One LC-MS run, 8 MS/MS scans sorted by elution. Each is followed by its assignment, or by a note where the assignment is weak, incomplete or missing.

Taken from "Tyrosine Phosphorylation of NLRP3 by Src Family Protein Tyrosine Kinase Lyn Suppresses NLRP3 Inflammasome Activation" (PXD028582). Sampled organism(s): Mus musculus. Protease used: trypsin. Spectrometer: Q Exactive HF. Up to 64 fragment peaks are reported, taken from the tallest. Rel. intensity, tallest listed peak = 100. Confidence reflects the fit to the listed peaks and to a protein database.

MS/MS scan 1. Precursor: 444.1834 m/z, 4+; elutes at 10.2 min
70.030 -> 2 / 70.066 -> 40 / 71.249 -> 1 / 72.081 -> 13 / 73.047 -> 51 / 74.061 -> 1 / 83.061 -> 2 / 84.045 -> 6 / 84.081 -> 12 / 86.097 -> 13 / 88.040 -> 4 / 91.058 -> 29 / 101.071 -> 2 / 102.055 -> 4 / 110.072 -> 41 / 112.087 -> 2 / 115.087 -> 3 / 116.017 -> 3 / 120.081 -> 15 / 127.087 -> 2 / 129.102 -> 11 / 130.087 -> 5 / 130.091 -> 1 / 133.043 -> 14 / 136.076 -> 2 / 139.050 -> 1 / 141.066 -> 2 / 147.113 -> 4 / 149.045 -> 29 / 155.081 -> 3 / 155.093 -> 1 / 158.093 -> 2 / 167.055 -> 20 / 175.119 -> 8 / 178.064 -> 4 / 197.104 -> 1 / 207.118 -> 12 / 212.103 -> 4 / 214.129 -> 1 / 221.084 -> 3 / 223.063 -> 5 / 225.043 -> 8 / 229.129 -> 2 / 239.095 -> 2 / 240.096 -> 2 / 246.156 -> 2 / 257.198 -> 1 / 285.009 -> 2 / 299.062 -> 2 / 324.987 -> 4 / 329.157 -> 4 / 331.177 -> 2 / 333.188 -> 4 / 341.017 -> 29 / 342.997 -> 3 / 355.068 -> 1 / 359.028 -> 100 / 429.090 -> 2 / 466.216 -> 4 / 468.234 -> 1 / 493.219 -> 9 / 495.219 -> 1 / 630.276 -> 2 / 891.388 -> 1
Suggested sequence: DGRHC[+57.0215]C[+57.0215]PGGFHC[+57.0215]SAR, 99%
Molecular formula: C69H104N28O22S3 | Bond coverage: 8 of 14 | Source protein: Progranulin (Grn, P28798) | Location: 550-564 | Protein's organism: Mus musculus | Neutral mass: 1772.704 Da
Fragment annotation: 110.072 (imm(H)), 70.066 (imm(P)), 120.081 (imm(F)), 133.043 (imm(C(cam))), 493.219 (y4), 175.119 (y1), 88.040 (a1), 333.188 (y3), 212.103 (internal-PGG), 329.157 (b3), 466.216 (b4), 630.276 (y5), 246.156 (y2), 112.087 (imm(R-NH3)), 158.093 (y1-NH3), 229.129 (y2-NH3), 891.388 (y8)

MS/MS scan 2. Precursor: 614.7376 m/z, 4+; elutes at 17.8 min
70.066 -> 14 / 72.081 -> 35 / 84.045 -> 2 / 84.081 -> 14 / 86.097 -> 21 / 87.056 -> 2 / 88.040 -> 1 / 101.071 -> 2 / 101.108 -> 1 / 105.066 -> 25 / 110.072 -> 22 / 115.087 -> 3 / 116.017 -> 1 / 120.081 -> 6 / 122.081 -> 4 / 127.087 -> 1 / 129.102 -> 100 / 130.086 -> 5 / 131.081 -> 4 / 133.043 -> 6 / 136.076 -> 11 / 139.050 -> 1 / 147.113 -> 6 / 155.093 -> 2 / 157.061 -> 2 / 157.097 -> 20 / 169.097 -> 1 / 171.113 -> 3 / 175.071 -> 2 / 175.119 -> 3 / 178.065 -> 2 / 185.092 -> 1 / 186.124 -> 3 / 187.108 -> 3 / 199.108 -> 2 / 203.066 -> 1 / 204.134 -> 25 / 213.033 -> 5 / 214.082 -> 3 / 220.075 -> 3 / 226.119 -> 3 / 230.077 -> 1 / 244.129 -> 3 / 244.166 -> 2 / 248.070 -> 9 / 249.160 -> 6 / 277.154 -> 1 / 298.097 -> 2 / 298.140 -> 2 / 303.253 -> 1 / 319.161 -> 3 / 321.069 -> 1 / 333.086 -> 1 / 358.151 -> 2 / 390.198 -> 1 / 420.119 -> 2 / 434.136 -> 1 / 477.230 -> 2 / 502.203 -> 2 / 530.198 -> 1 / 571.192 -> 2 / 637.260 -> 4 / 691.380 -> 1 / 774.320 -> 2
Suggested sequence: GVSC[+57.0215]GDGYHC[+57.0215]C[+57.0215]PQGFHC[+57.0215]SADGK, 90%
Molecular formula: C98H142N32O35S4 | Bond coverage: 9 of 21 | Source protein: Progranulin (Grn, P28798) | Location: 89-110 | Protein's organism: Mus musculus | Neutral mass: 2454.921 Da
Fragment annotation: 129.102 (a2), 72.081 (imm(V)), 204.134 (y2), 110.072 (imm(H)), 157.097 (b2), 84.081 (imm(K-NH3)), 70.066 (imm(P)), 136.076 (imm(Y)), 248.070 (internal-SC[+57.0215]), 147.113 (y1), 133.043 (imm(C(cam))), 120.081 (imm(F)), 130.086 (y1-NH3), 637.260 (y6), 220.075 (internal-SC[+57.0215]-CO), 187.108 (y2-NH3), 186.124 (y2-H2O), 319.161 (y3), 244.129 (b3), 226.119 (b3-H2O), 477.230 (y5), 774.320 (y7), 84.045 (imm(Q-NH3)), 298.097 (internal-HC[+57.0215]), 101.071 (imm(Q)), 358.151 (internal-GYH), 420.119 (internal-SC[+57.0215]GD), 390.198 (y4), 101.108 (imm(K)), 230.077 (internal-GDG), 434.136 (internal-C[+57.0215]SAD), 321.069 (internal-C[+57.0215]C[+57.0215]), 333.086 (internal-C[+57.0215]GD), 88.040 (imm(D))

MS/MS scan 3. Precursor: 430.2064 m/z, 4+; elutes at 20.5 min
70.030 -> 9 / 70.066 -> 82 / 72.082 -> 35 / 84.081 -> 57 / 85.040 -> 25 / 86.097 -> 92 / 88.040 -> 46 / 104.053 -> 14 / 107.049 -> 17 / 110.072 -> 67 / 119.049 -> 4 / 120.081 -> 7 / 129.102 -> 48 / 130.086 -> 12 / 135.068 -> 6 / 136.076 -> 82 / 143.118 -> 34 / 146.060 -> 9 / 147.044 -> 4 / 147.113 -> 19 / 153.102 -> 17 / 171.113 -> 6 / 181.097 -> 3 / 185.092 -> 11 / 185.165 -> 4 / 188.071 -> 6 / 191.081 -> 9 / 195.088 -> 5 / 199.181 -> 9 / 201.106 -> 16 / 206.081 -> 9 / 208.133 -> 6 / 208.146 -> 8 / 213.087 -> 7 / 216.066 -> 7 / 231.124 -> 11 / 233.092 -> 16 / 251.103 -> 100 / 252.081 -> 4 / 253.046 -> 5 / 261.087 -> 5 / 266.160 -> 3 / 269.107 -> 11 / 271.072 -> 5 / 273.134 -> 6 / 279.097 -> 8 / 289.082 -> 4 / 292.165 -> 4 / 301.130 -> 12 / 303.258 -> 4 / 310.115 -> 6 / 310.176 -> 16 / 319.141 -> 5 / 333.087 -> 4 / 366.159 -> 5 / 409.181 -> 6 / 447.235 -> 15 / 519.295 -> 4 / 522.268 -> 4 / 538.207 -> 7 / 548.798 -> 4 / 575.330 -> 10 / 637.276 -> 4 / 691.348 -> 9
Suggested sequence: DYDPMHGDVIKHYK, 90%
Molecular formula: C77H112N20O23S | Bond coverage: 6 of 13 | Source protein: Tyrosine-protein kinase Lyn (Lyn, P25911) | Location: 171-184 | Protein's organism: Mus musculus | Neutral mass: 1716.796 Da
Fragment annotation: 251.103 (a2), 86.097 (imm(L/I)), 136.076 (imm(Y)), 70.066 (imm(P)), 110.072 (imm(H)), 84.081 (imm(K-NH3)), 129.102 (y1-H2O), 88.040 (a1), 72.082 (imm(V)), 147.113 (y1), 310.176 (y2), 447.235 (y3), 104.053 (imm(M)), 301.130 (internal-HY), 130.086 (y1-NH3), 185.092 (internal-DP-CO), 269.107 (internal-MH), 575.330 (y4), 279.097 (b2), 213.087 (internal-DP), 538.207 (internal-PMHGD), 273.134 (internal-HY-CO), 409.181 (internal-HGDV), 310.115 (internal-HGD), 195.088 (internal-HG), 366.159 (internal-PMH), 261.087 (b2-H2O), 637.276 (internal-PMHGDV), 292.165 (y2-H2O), 548.798 (y9 2+), 266.160 (internal-KH)

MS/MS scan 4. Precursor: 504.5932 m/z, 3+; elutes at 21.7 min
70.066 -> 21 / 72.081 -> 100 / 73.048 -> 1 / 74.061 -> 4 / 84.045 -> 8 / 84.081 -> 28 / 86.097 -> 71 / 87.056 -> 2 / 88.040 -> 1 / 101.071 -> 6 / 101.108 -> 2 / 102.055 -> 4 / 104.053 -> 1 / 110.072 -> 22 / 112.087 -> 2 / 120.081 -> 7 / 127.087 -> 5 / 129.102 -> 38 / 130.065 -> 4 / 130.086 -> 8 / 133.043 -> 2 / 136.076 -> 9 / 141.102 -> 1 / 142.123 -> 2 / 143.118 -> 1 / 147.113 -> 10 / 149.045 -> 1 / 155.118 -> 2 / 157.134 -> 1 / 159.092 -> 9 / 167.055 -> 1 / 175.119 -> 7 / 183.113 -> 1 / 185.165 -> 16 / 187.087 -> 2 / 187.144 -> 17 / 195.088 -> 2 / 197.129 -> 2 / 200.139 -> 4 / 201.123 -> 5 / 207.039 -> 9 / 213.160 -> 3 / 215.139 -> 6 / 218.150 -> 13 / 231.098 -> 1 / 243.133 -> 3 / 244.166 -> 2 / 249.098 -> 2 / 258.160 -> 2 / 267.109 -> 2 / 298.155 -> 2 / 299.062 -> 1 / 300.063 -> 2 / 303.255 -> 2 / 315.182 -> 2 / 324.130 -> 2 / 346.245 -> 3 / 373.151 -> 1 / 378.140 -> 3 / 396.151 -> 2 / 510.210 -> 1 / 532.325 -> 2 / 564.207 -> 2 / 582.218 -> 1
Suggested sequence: VLEEHGEWWKAK, 90%
Molecular formula: C71H102N18O19 | Bond coverage: 5 of 11 | Source protein: Tyrosine-protein kinase Lyn (Lyn, P25911) | Location: 92-103 | Protein's organism: Mus musculus | Neutral mass: 1510.758 Da
Fragment annotation: 72.081 (imm(V)), 86.097 (imm(L/I)), 129.102 (y1-H2O), 84.081 (imm(K-NH3)), 110.072 (imm(H)), 185.165 (a2), 218.150 (y2), 147.113 (y1), 159.092 (imm(W)), 130.086 (y1-NH3), 84.045 (imm(E-H2O)), 215.139 (internal-LE-CO), 201.123 (y2-NH3), 102.055 (imm(E)), 74.061 (y1 2+), 200.139 (y2-H2O), 243.133 (internal-LE), 378.140 (internal-EEH-H2O), 213.160 (b2), 346.245 (y3), 267.109 (internal-EH), 532.325 (y4), 315.182 (internal-WK), 101.108 (imm(K)), 249.098 (internal-EH-H2O), 195.088 (internal-HG), 396.151 (internal-EEH), 324.130 (internal-EHG), 373.151 (internal-GEW), 510.210 (internal-HGEW)

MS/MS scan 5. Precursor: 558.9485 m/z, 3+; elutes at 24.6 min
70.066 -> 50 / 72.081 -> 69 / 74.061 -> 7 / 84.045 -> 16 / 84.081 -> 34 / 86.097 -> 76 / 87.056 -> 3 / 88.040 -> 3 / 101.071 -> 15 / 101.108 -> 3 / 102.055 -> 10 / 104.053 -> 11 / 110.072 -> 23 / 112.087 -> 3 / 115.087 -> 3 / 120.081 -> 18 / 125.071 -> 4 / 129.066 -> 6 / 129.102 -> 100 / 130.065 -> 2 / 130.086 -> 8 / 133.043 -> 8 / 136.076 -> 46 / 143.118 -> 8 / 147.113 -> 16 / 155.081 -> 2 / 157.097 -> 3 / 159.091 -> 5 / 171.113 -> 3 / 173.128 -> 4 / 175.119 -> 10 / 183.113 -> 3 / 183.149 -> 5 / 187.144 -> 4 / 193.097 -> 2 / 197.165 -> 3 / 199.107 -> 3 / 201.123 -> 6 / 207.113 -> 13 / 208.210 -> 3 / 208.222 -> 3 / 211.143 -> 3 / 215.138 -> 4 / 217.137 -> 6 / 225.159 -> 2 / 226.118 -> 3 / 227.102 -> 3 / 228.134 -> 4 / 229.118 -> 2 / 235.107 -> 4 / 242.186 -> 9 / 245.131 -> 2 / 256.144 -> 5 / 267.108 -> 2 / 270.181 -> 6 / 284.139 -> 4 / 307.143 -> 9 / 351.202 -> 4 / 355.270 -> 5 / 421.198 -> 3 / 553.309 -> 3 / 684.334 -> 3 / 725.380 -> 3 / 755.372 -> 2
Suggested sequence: LKLPWHEAETYC[+57.0215]K, 90%
Molecular formula: C77H115N19O21S | Bond coverage: 4 of 12 | Source protein: Macrophage mannose receptor 1 (Mrc1, Q61830) | Location: 1111-1123 | Protein's organism: Mus musculus | Neutral mass: 1673.824 Da
Fragment annotation: 129.102 (y1-H2O), 86.097 (imm(L/I)), 70.066 (imm(P)), 136.076 (imm(Y)), 84.081 (imm(K-NH3)), 110.072 (imm(H)), 84.045 (imm(E-H2O)), 147.113 (y1), 102.055 (imm(E)), 307.143 (y2), 242.186 (b2), 130.086 (y1-NH3), 133.043 (imm(C(cam))), 74.061 (y1 2+), 159.091 (imm(W)), 355.270 (b3), 421.198 (internal-PWH), 101.108 (imm(K)), 225.159 (b2-NH3)

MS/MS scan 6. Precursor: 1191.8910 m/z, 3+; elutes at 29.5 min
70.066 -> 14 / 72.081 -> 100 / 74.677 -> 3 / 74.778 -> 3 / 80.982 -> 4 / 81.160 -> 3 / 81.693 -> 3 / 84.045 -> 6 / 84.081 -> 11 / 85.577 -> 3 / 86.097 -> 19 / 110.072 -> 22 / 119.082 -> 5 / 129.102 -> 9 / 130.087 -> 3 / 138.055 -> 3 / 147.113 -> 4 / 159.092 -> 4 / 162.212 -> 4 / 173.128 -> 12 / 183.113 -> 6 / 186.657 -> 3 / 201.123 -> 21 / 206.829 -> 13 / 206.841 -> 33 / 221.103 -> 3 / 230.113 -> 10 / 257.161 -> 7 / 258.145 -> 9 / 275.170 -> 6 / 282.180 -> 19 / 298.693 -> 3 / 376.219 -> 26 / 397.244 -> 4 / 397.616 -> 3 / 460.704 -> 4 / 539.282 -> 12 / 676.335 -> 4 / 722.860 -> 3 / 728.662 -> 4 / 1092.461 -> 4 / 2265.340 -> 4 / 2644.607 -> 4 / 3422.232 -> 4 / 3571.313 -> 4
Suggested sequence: LSVPTSEWQRGDVFTC[+57.0215]SVM[+15.9949]HEALHNHYTQK, 60%; something else, 40%
Neutral mass: 3572.651 Da
Fragment annotation: 72.081 (imm(V)), 376.219 (y3), 110.072 (imm(H)), 201.123 (b2), 86.097 (imm(L/I)), 282.180 (b3-H2O), 70.066 (imm(P)), 173.128 (a2), 539.282 (y4), 84.081 (imm(K-NH3)), 230.113 (internal-TQ), 129.102 (y1-H2O), 258.145 (y2-NH3), 257.161 (y2-H2O), 84.045 (imm(E-H2O)), 183.113 (b2-H2O), 275.170 (y2), 159.092 (imm(W)), 676.335 (y5), 147.113 (y1), 397.244 (b4), 130.087 (y1-NH3)

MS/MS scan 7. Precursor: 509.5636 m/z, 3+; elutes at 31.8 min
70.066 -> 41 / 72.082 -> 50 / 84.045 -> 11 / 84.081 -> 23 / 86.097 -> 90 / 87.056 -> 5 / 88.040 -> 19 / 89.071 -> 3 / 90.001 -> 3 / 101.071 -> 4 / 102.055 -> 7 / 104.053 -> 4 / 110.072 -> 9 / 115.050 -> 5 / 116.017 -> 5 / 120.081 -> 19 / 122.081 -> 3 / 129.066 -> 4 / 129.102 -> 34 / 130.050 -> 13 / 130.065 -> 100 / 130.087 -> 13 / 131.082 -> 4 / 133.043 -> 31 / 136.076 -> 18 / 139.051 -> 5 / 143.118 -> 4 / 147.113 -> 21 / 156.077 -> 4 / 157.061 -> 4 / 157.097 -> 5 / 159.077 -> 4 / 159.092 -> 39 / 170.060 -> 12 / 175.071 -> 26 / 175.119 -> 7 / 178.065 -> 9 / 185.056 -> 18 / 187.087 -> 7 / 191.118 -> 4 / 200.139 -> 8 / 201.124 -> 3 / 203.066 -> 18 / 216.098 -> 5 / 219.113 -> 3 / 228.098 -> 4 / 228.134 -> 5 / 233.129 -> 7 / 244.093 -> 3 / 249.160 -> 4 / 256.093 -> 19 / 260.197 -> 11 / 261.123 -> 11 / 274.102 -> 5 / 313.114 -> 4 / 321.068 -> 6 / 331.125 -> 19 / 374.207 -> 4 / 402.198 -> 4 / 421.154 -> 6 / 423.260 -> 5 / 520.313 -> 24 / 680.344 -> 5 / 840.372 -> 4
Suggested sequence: DSAGVWAC[+57.0215]C[+57.0215]PYLK, 99%
Molecular formula: C67H99N17O20S2 | Bond coverage: 9 of 12 | Source protein: Progranulin (Grn, P28798) | Location: 532-544 | Protein's organism: Mus musculus | Neutral mass: 1525.669 Da
Fragment annotation: 86.097 (imm(L/I)), 72.082 (imm(V)), 70.066 (imm(P)), 159.092 (imm(W)), 129.102 (y1-H2O), 133.043 (imm(C(cam))), 175.071 (a2), 520.313 (y4), 84.081 (imm(K-NH3)), 147.113 (y1), 88.040 (a1), 331.125 (b4), 256.093 (b3-H2O), 136.076 (imm(Y)), 185.056 (b2-H2O), 203.066 (b2), 130.087 (y1-NH3), 261.123 (internal-PY), 260.197 (y2), 233.129 (internal-PY-CO), 421.154 (internal-C[+57.0215]PY), 321.068 (internal-C[+57.0215]C[+57.0215]), 680.344 (y5), 274.102 (b3), 228.134 (internal-AGV), 157.097 (internal-GV), 423.260 (y3), 216.098 (internal-SAG), 159.077 (internal-SA), 374.207 (internal-PYL), 313.114 (b4-H2O), 840.372 (y6), 131.082 (internal-SA-CO), 101.071 (internal-AG-CO), 129.066 (internal-AG)

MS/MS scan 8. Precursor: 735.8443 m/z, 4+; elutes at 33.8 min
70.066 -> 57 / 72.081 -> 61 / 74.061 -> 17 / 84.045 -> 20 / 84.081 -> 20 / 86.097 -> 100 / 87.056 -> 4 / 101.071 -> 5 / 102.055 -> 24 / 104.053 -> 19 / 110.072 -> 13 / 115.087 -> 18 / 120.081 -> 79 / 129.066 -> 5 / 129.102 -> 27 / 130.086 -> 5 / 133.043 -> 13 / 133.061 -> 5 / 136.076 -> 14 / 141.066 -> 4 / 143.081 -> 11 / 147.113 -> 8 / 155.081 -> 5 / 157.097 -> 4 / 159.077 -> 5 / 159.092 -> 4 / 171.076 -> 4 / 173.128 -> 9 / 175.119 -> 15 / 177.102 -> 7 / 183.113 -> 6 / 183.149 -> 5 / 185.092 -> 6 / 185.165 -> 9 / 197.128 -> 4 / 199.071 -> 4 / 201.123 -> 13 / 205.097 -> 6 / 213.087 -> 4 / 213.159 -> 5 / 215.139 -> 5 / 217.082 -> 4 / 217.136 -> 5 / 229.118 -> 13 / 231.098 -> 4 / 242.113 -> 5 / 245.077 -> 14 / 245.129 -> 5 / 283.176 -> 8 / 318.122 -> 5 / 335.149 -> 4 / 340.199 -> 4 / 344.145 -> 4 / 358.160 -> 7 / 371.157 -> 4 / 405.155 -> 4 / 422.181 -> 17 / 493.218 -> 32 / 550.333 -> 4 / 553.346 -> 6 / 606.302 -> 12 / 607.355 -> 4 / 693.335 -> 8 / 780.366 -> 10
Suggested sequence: AAFGPGKGPIMLDEVEC[+57.0215]TGTESSLASC[+57.0215]R, 90%
Molecular formula: C122H198N34O44S3 | Bond coverage: 8 of 27 | Source protein: Galectin-3-binding protein (Lgals3bp, Q07797) | Location: 77-104 | Protein's organism: Mus musculus | Neutral mass: 2939.348 Da
Fragment annotation: 86.097 (imm(L/I)), 120.081 (imm(F)), 72.081 (imm(V)), 70.066 (imm(P)), 493.218 (y4), 102.055 (imm(E)), 84.045 (imm(E-H2O)), 84.081 (imm(K-NH3)), 104.053 (imm(M)), 115.087 (a2), 74.061 (imm(T)), 422.181 (y3), 175.119 (y1), 245.077 (internal-DE), 201.123 (internal-SL), 229.118 (internal-LD), 133.043 (imm(C(cam))), 606.302 (y5), 143.081 (b2), 780.366 (y7), 173.128 (internal-SL-CO), 283.176 (internal-PGK), 693.335 (y6), 177.102 (internal-FG-CO), 358.160 (internal-LDE), 183.113 (internal-SL-H2O), 205.097 (internal-FG), 217.136 (internal-IM-CO), 318.122 (y2-NH3), 159.077 (internal-TG), 245.129 (internal-IM), 155.081 (internal-GP), 217.082 (internal-ES), 335.149 (y2), 340.199 (internal-GPGK), 141.066 (internal-TG-H2O), 213.087 (internal-TE-H2O), 344.145 (internal-DEV), 405.155 (y3-NH3), 199.071 (internal-ES-H2O), 550.333 (internal-PGKGPI), 231.098 (internal-TE)